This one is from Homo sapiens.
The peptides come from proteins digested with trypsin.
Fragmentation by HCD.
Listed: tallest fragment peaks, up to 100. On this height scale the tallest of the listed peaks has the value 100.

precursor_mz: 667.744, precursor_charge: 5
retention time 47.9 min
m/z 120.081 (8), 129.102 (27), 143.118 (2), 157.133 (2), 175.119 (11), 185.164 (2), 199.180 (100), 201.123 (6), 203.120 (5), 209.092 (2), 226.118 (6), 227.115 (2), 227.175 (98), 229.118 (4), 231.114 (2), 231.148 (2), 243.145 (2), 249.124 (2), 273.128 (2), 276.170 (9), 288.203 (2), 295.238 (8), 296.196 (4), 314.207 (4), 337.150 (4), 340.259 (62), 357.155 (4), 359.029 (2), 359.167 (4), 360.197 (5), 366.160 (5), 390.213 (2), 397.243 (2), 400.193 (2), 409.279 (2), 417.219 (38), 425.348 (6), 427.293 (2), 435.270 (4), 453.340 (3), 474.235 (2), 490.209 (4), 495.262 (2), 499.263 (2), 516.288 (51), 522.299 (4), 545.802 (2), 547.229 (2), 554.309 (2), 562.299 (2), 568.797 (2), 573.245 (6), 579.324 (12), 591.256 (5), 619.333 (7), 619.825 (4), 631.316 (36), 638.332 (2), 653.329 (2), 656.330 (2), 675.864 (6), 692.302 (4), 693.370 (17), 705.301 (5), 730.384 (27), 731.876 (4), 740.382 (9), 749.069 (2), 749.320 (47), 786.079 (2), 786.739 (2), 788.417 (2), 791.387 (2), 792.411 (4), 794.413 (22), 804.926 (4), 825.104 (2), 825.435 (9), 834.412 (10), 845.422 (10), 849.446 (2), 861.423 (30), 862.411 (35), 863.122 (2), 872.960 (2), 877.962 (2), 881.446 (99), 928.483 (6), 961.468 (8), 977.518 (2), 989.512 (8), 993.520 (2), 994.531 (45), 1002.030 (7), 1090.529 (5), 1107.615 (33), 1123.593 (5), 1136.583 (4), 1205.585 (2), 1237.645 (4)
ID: SRDMTTGIVENKFTFKELTFKMVDVGGQR 0.99
Modifications: none
Molecular formula: C146H236N40O45S2
Calculated mass: 3333.6850 Da
Bonds covered: 22 of 28
Source protein: Guanine nucleotide-binding protein G(z) subunit alpha (GNAZ, P19086)
Species: Homo sapiens
Precursor neutral mass: 3333.684 Da
Order not shown by the fragments: S1-D3, N11-K12, F13-T14, F15-K16, G27-Q28
Peak assignments:
120.081	imm. F
175.119	y1
227.115	b2-NH3
359.167	b3
360.197	y3
366.160	b7-H2O^2
390.213	NKF internal
400.193	y4-NH3
417.219	y4
474.235	KMVD internal
490.209	b4
495.262	y9^2
499.263	y5-NH3
516.288	y5
568.797	y10^2
573.245	b5-H2O
591.256	b5
619.333	y11^2
631.316	y6
675.864	y12^2
692.302	b6
730.384	y7
731.876	y13-NH3^2
740.382	y13^2
749.069	y19^3
749.320	b7
825.104	y21^3
825.435	b21^3
834.412	a8
861.423	y8
862.411	b8
877.962	y15^2
928.483	b16^2
961.468	b9
989.512	y9
993.520	y17-NH3^2
1002.030	y17^2
1090.529	b10
1136.583	y10
1237.645	y11